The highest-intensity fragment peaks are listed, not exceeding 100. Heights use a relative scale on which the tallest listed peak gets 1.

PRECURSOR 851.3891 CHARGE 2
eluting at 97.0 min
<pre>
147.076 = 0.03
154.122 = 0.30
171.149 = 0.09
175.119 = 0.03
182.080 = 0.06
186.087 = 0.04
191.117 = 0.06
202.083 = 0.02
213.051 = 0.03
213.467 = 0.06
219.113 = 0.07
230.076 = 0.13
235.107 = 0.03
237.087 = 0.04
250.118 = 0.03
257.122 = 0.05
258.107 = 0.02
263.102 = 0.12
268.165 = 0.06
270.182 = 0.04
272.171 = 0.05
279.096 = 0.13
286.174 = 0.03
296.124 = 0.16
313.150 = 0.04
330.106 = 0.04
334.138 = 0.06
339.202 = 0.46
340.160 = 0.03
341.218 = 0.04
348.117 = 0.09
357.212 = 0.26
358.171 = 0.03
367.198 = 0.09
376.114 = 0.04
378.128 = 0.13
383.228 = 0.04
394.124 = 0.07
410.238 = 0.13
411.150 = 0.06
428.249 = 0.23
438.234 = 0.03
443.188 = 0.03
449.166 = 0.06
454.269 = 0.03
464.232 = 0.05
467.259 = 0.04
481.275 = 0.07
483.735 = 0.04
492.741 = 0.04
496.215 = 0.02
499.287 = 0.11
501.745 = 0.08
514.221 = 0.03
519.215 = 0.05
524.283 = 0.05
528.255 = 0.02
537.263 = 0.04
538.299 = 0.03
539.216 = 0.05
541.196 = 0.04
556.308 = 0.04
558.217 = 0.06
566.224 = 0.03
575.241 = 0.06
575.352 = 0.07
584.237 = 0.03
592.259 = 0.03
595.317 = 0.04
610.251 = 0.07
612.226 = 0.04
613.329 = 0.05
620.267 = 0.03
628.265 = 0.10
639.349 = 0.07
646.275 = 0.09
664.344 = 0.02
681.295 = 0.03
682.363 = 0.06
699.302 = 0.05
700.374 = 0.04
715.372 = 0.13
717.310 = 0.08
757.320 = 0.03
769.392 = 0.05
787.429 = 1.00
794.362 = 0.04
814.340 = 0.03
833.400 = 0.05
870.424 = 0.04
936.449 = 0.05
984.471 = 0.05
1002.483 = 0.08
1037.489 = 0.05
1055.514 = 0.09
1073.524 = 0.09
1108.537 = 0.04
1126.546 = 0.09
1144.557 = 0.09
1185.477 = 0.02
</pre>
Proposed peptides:
* ASK[+70.0419]AAGGSSTGGAAFDNY, probable
PTMs: butyrylation on K3
Formula: C72H108N20O28
Theoretical neutral mass: 1700.7642 Da
Precursor mass error: -0.3 ppm
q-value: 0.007
Neutral mass: 1700.764 Da
Order not fixed by the main ion series: A1-K3, S8-T10
Matched peaks: 182.08: y1, 186.09: internal AGG, 191.12: internal AF-CO, 202.08: internal GGS, 219.11: internal AF, 230.08: internal DN, 235.11: internal FD-CO, 257.12: internal AAGG, 263.10: internal FD, 268.17: internal SK[+70.0419]-H2O, 270.18: internal K[+70.0419]A, 279.10: y2-NH3, 286.17: internal SK[+70.0419], 296.12: y2, 334.14: internal AFD, 339.20: b3-H2O, 341.22: internal K[+70.0419]AA, 357.21: b3, 394.12: y3-NH3, 410.24: b4-H2O, 411.15: y3, 428.25: b4, 464.23: b11-H2O²⁺, 481.28: b5-H2O, 492.74: b12-H2O²⁺, 499.29: b5, 501.75: b12²⁺, 528.26: b13-H2O²⁺, 537.26: b13²⁺, 538.30: b6-H2O, 541.20: y4-NH3, 556.31: b6, 558.22: y4, 595.32: b7-H2O, 612.23: y5-NH3, 613.33: b7, 757.32: y7, 814.34: y8, 870.42: b10-H2O, 984.47: b12-H2O, 1002.48: b12, 1055.51: b13-H2O, 1073.52: b13, 1126.55: b14-H2O, 1144.56: b14, 1185.48: y13-H2O

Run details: Sample origin: Chlamydomonas reinhardtii. The study maps in vivo protease substrates of the two metacaspases (type I and type II) of the green alga Chlamydomonas reinhardtii under standard conditions and salt stress. Wild type and each metacaspase mutant were differentially labelled at protein N-termini, mixed 1:1, and N-terminal peptides enriched, giving four mixed samples (two mutants by two conditions). The protease used was trypsin. The data come from Q Exactive HF.